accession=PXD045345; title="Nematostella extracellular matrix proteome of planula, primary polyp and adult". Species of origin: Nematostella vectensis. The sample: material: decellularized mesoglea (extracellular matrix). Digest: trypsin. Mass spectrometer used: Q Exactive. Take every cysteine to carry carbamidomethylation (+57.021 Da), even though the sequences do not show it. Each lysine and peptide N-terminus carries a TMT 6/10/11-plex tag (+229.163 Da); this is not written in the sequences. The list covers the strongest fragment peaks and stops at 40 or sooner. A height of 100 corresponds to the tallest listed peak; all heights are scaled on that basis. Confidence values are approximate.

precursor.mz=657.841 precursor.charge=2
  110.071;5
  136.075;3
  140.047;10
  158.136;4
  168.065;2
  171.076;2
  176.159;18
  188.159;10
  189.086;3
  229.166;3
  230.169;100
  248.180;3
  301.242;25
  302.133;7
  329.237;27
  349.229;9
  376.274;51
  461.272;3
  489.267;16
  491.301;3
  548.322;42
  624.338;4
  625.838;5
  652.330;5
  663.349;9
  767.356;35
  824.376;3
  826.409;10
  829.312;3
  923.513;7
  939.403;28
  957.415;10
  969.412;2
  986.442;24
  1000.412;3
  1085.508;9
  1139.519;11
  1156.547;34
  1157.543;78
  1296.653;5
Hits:
  VCYDGDK [0.99]
PTMs: only the fixed ones; Elemental formula: C51[13C]8H93N11[15N]2O18S; Theoretical neutral mass: 1313.6691 Da; Intensity explained: 62%; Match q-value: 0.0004; Organism: Nematostella vectensis; Measured neutral mass: 1313.667 Da; Residues the ladder does not order: none
Peak identities:
  110.071;5 n/a
  136.075;3 imm(Y)
  140.047;10 n/a
  158.136;4 n/a
  168.065;2 n/a
  171.076;2 n/a
  176.159;18 n/a
  188.159;10 n/a
  189.086;3 n/a
  229.166;3 n/a
  230.169;100 intact tag
  248.180;3 n/a
  301.242;25 a1
  302.133;7 n/a
  329.237;27 b1
  349.229;9 n/a
  376.274;51 y1
  461.272;3 a2
  489.267;16 b2
  491.301;3 y2
  548.322;42 y3
  624.338;4 a3
  625.838;5 n/a
  652.330;5 b3
  663.349;9 y4
  767.356;35 b4
  824.376;3 b5
  826.409;10 y5
  829.312;3 n/a
  923.513;7 n/a
  939.403;28 b6
  957.415;10 n/a
  969.412;2 y6-NH3
  986.442;24 y6
  1000.412;3 n/a
  1085.508;9 n/a
  1139.519;11 n/a
  1156.547;34 n/a
  1157.543;78 n/a
  1296.653;5 n/a